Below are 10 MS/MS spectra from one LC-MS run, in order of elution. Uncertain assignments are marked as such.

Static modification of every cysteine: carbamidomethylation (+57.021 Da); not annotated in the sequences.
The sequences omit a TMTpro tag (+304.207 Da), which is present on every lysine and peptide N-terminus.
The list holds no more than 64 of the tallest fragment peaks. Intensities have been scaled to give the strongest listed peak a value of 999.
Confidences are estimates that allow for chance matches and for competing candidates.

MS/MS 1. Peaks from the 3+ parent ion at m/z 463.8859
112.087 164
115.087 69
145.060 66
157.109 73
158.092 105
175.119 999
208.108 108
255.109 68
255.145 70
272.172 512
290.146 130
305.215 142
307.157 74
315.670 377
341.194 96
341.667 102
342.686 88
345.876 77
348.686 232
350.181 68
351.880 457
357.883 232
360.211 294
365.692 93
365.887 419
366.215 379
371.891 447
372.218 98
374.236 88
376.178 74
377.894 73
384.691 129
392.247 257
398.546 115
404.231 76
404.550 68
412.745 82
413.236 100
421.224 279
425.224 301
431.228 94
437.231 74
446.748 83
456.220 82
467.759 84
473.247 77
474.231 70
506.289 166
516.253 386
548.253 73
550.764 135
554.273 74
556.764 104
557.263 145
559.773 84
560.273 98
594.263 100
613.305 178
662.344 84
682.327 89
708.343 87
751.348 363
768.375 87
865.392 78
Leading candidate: SNSS[Phospho]PSRDR
Confidence: strong, 90%
Runners-up: SNS[Phospho]SPSRDR (very weak, 5%)
Ion assignments (top candidate): 112.087 -> Imm-R-NH3, 157.109 -> y1-H2O, 158.092 -> y1-NH3, 175.119 -> y1, 290.146 -> y2, 305.215 -> cleaved tag, 307.157 -> y5-NH3^2, 315.670 -> y5^2, 341.194 -> int PSR, 350.181 -> y6-H3PO4^2, 392.247 -> b1, 431.228 -> prec-H3PO4^3, 456.220 -> int PSRD, 506.289 -> b2, 516.253 -> y4-NH3, 613.305 -> y5-NH3, 662.344 -> b4-H3PO4

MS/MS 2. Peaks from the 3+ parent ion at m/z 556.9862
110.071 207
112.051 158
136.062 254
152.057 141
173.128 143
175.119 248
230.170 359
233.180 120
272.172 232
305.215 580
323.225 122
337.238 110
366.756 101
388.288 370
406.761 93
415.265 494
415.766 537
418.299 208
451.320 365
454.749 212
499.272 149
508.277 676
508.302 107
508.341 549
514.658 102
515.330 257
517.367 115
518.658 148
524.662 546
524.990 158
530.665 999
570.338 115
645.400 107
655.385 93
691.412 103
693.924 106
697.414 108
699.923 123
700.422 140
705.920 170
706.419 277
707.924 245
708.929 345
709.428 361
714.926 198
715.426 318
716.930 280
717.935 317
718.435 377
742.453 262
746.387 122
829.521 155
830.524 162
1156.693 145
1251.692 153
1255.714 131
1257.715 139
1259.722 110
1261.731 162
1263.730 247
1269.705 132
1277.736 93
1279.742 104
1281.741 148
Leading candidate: LVRSS[Phospho]PHGK
Confidence: moderate, 80%
Runners-up: LVRS[Phospho]SPHGK (very weak, 15%)
Ion assignments (top candidate): 110.071 -> Imm-H, 305.215 -> cleaved tag, 337.238 -> b3^2, 415.265 -> b5-H3PO4^2, 418.299 -> b1, 451.320 -> y1, 508.341 -> y2, 517.367 -> b2, 645.400 -> y3, 742.453 -> y4, 829.521 -> b5-H3PO4, 830.524 -> b5-H3PO4+i

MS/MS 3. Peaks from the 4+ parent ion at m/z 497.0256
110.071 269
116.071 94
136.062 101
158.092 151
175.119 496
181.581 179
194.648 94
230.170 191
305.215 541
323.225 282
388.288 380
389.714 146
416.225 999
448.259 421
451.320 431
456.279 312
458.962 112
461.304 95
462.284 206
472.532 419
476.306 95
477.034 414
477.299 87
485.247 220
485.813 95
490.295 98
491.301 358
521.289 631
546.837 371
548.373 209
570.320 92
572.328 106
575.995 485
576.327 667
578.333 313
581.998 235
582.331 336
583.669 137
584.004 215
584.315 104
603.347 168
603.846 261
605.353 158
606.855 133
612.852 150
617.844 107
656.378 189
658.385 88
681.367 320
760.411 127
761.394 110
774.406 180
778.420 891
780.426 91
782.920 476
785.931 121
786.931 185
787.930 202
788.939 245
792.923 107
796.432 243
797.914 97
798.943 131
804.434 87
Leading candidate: TDKRPPVS[Phospho]PSGR
Confidence: very strong, 99%
Ion assignments: 158.092 -> y1-NH3, 175.119 -> y1, 305.215 -> cleaved tag, 389.714 -> y8-H3PO4^2, 416.225 -> y4, 472.532 -> prec-H3PO4^4, 477.299 -> b3^2, 485.247 -> y5-H3PO4, 521.289 -> b2, 546.837 -> b4-NH3^2, 584.315 -> y6-H3PO4, 681.367 -> y7-H3PO4, 778.420 -> y8-H3PO4

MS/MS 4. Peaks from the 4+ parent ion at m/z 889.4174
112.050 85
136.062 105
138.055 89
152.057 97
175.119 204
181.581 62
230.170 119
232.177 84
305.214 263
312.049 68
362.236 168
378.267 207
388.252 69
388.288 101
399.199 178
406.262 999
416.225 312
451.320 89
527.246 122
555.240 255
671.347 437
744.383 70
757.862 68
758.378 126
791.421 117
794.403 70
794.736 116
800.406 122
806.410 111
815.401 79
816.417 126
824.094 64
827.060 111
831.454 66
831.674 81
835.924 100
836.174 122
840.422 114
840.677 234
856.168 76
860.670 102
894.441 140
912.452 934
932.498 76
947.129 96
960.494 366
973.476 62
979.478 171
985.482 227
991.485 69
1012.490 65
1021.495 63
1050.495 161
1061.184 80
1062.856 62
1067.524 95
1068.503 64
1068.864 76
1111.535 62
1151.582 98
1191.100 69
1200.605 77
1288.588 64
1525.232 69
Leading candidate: TPPSSGEPPKSGDRS[Phospho]GYSS[Phospho]PGSPGTPGSR
Confidence: weak, 40%
Runners-up: TPPSSGEPPKS[Phospho]GDRSGYSS[Phospho]PGSPGTPGSR (very weak, 30%); TPPSSGEPPKSGDRS[Phospho]GYS[Phospho]SPGSPGTPGSR (very weak, 5%)
Ion assignments (top candidate): 175.119 -> y1, 305.214 -> cleaved tag, 378.267 -> a1, 399.199 -> y4-NH3, 406.262 -> b1, 416.225 -> y4, 555.240 -> int PPSSGE, 671.347 -> y7, 758.378 -> y8, 815.401 -> y9, 831.454 -> b6, 894.441 -> y10-H2O, 912.452 -> y10, 932.498 -> a7, 960.494 -> b7, 1068.503 -> y12-H3PO4, 1288.588 -> y14-H3PO4

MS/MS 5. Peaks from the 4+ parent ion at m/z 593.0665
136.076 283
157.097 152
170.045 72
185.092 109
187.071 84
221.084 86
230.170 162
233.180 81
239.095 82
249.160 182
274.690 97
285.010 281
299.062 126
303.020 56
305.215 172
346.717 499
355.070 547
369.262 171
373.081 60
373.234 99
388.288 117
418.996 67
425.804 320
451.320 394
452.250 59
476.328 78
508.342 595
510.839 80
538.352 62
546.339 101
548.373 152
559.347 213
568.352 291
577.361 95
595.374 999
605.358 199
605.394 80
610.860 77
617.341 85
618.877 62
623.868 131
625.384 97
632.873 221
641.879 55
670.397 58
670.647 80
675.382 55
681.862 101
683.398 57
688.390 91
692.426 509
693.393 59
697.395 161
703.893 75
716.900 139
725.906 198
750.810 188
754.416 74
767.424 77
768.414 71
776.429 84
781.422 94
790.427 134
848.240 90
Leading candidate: KLTS[Phospho]DEEGEPSGK
Confidence: strong, 90%
Runners-up: KLT[Phospho]SDEEGEPSGK (very weak, 5%)
Ion assignments (top candidate): 157.097 -> int PS-CO, 185.092 -> int PS, 187.071 -> int EG, 305.215 -> cleaved tag, 346.717 -> y4^2, 369.262 -> b1^2, 425.804 -> b2^2, 451.320 -> y1, 476.328 -> b3^2, 508.342 -> y2, 510.839 -> b4-H3PO4^2, 568.352 -> b5-H3PO4^2, 577.361 -> y3-H2O, 595.374 -> y3, 617.341 -> b5^2, 632.873 -> b6-H3PO4^2, 681.862 -> b6^2, 692.426 -> y4, 697.395 -> b7-H3PO4^2, 725.906 -> b8-H3PO4^2, 790.427 -> b9-H3PO4^2

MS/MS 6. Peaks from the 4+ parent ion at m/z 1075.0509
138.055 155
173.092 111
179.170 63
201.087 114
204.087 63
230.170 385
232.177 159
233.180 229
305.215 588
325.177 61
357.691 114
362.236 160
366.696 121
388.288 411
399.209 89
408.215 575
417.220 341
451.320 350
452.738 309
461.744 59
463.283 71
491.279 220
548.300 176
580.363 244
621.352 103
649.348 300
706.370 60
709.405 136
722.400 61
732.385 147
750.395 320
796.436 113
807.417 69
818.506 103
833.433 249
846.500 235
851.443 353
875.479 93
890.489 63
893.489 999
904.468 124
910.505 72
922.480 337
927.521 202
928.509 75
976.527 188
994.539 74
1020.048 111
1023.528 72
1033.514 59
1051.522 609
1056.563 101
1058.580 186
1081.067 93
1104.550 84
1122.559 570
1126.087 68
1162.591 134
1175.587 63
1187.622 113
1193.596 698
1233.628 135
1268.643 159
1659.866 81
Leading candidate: GEGTTTAEAAPATGSKPDEPGKAGET[Phospho]PSEEK
Confidence: very strong, 99%
Ion assignments: 173.092 -> int TA, 201.087 -> int AE, 305.215 -> cleaved tag, 362.236 -> b1, 451.320 -> y1, 463.283 -> a2, 491.279 -> b2, 548.300 -> b3, 580.363 -> y2, 621.352 -> a4, 649.348 -> b4, 709.405 -> y3, 722.400 -> a5, 732.385 -> b5-H2O, 750.395 -> b5, 796.436 -> y4, 833.433 -> b6-H2O, 846.500 -> int PATGSK, 851.443 -> b6, 875.479 -> y5-H2O, 893.489 -> y5, 904.468 -> b7-H2O, 910.505 -> y12-H3PO4^2, 922.480 -> b7, 928.509 -> int PDEPGK, 976.527 -> y6-H3PO4, 1020.048 -> b16^2, 1023.528 -> a8, 1033.514 -> b8-H2O, 1051.522 -> b8, 1081.067 -> y15-H3PO4^2, 1104.550 -> b9-H2O, 1122.559 -> b9, 1126.087 -> b18^2, 1162.591 -> y8-H3PO4, 1175.587 -> b10-H2O, 1193.596 -> b10, 1233.628 -> y9-H3PO4

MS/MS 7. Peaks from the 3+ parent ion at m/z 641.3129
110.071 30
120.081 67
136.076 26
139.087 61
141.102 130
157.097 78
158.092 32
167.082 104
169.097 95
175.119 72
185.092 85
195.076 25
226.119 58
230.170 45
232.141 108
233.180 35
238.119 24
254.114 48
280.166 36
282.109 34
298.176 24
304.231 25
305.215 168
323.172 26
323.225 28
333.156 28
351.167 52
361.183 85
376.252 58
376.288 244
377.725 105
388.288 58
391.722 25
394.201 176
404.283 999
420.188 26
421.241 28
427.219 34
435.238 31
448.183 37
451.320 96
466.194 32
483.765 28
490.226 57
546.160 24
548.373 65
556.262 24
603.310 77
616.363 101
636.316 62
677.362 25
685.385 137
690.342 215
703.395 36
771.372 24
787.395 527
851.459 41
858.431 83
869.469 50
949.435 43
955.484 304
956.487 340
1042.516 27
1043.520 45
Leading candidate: VPDS[Phospho]PSPAPSLEEGR
Confidence: strong, 90%
Runners-up: VPDSPS[Phospho]PAPSLEEGR (very weak, 5%)
Ion assignments (top candidate): 141.102 -> int PA-CO, 157.097 -> int PS-CO, 158.092 -> y1-NH3, 167.082 -> int PS-H2O, 169.097 -> int PA, 175.119 -> y1, 185.092 -> int PS, 232.141 -> y2, 280.166 -> int PSL-H2O, 298.176 -> int PSL, 305.215 -> cleaved tag, 361.183 -> y3, 376.288 -> a1, 394.201 -> y7^2, 404.283 -> b1, 427.219 -> int PSLE, 490.226 -> y4, 556.262 -> int PSLEE, 603.310 -> y5, 616.363 -> b3, 685.385 -> b4-H3PO4, 690.342 -> y6, 787.395 -> y7, 858.431 -> y8, 869.469 -> b6-H3PO4, 949.435 -> b6-H2O, 955.484 -> y9, 956.487 -> y9+i, 1042.516 -> y10

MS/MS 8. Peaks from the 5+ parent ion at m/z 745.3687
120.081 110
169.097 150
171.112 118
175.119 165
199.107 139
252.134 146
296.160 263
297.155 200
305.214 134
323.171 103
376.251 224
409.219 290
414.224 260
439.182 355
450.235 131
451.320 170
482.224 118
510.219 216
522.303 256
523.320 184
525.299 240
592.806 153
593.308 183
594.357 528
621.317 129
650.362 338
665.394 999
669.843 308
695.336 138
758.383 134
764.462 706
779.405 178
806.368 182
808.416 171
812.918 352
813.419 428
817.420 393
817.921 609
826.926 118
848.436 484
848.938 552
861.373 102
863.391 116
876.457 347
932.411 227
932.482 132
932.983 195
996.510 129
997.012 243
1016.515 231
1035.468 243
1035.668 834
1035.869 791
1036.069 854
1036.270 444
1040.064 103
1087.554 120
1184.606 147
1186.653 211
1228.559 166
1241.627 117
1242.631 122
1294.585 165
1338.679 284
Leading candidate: AFAAVPTSHPPEDAPAQPPTPGPAAS[Phospho]PEQLSFR
Confidence: very strong, 99%
Ion assignments: 120.081 -> Imm-F, 169.097 -> int AP, 171.112 -> int AV, 175.119 -> y1, 199.107 -> int PT, 252.134 -> int PGP, 296.160 -> int PPT, 297.155 -> int PAQ, 305.214 -> cleaved tag, 323.171 -> int QPP, 376.251 -> b1, 409.219 -> y3, 439.182 -> int PPED, 450.235 -> int PPTPG, 510.219 -> int PPEDA, 522.303 -> y4, 523.320 -> b2, 592.806 -> y11-H3PO4^2, 593.308 -> y11-H3PO4^2+i, 594.357 -> b3, 621.317 -> y12-H3PO4^2, 650.362 -> y5, 665.394 -> b4, 669.843 -> y13-H3PO4^2, 764.462 -> b5, 779.405 -> y6, 812.918 -> b13^2, 813.419 -> b13^2+i, 817.420 -> y16-H3PO4^2, 817.921 -> y16-H3PO4^2+i, 848.436 -> b14^2, 848.938 -> b14^2+i, 876.457 -> y7, 932.482 -> b16^2, 932.983 -> b16^2+i, 996.510 -> b17^2, 997.012 -> b17^2+i, 1016.515 -> y9-H3PO4, 1087.554 -> y10-H3PO4, 1184.606 -> y11-H3PO4, 1186.653 -> b9, 1241.627 -> y12-H3PO4, 1242.631 -> y12-H3PO4+i, 1338.679 -> y13-H3PO4

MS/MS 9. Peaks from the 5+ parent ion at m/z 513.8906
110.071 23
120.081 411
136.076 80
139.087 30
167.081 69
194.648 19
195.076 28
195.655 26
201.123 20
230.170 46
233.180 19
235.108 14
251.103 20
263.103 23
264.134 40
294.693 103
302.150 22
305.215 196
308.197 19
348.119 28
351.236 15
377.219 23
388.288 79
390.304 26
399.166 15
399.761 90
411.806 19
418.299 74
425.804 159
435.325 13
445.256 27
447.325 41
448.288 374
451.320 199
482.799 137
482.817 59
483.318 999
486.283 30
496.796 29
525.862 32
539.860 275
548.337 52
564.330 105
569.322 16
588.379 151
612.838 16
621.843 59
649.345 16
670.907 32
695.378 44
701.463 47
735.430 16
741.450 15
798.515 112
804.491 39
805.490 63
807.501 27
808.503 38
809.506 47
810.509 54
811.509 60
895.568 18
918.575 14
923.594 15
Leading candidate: LKDLFDYS[Phospho]PPLHK
Confidence: very strong, 99%
Ion assignments: 110.071 -> Imm-H, 120.081 -> Imm-F, 136.076 -> Imm-Y, 235.108 -> int FD-CO, 263.103 -> int FD, 294.693 -> y2^2, 305.215 -> cleaved tag, 308.197 -> int PPL, 351.236 -> y3^2, 390.304 -> a1, 399.761 -> y4^2, 418.299 -> b1, 425.804 -> b2^2, 445.256 -> int PPLH, 448.288 -> y5^2, 451.320 -> y1, 482.799 -> y6-H3PO4^2, 483.318 -> b3^2, 539.860 -> b4^2, 548.337 -> int KD, 564.330 -> y7-H3PO4^2, 588.379 -> y2, 621.843 -> y8-H3PO4^2, 670.907 -> b6^2, 695.378 -> y9-H3PO4^2, 701.463 -> y3, 798.515 -> y4, 895.568 -> y5

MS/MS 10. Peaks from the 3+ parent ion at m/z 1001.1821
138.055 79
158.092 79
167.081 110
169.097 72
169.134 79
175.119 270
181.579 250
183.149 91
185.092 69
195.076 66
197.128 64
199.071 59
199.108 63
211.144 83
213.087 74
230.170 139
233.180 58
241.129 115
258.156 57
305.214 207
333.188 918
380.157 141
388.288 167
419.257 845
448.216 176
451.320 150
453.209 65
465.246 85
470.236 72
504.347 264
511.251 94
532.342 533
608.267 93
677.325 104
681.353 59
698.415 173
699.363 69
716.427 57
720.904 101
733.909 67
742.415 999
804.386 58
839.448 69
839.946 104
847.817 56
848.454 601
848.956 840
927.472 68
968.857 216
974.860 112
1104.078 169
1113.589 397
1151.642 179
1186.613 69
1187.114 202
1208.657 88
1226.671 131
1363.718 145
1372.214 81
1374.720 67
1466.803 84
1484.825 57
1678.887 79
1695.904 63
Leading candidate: NIPS[Phospho]PGQLDPDTRIPVINLEDGTR
Confidence: strong, 90%
Ion assignments: 158.092 -> y1-NH3, 169.134 -> int PV-CO, 175.119 -> y1, 183.149 -> int IP-CO, 185.092 -> int DP-CO, 197.128 -> int PV, 211.144 -> int IP, 213.087 -> int DP, 258.156 -> y2-H2O, 305.214 -> cleaved tag, 333.188 -> y3, 419.257 -> b1, 448.216 -> y4, 470.236 -> int PDTR, 504.347 -> a2, 511.251 -> int PGQLD, 532.342 -> b2, 698.415 -> b4-H3PO4, 733.909 -> y13-NH3^2, 742.415 -> y13^2, 804.386 -> y7, 839.448 -> b13-H3PO4^2, 839.946 -> y15-NH3^2, 848.454 -> y15^2, 848.956 -> y15^2+i, 1113.589 -> y10, 1186.613 -> y22-H3PO4^2, 1208.657 -> b9-H3PO4, 1226.671 -> y11, 1466.803 -> y13-NH3, 1678.887 -> y15-NH3, 1695.904 -> y15

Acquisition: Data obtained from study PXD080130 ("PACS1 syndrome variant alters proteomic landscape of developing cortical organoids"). The sample derives from Homo sapiens. Protease for the digest: trypsin. The peptide ions were fragmented by HCD; the mass spectrometer was Orbitrap Fusion Lumos.